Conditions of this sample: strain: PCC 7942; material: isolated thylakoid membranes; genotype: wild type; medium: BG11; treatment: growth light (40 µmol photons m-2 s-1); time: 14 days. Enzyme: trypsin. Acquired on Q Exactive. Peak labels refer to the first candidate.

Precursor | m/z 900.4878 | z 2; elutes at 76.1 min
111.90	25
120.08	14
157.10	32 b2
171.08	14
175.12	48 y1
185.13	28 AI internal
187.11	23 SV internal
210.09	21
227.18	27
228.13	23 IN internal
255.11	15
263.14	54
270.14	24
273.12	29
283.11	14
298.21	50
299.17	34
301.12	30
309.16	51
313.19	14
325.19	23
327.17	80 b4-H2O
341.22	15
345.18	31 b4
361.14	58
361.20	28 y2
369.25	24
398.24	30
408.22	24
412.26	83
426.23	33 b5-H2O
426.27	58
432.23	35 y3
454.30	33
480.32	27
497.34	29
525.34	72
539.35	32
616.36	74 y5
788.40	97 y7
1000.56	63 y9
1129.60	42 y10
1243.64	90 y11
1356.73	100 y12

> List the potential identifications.
VGTSVINEVLGDAIAWR
Confidence in the match: 99%
Competing matches: none found

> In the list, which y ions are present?
y1, y2, y3, y5, y7, y9, y10, y11 and y12.

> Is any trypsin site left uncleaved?
No missed sites.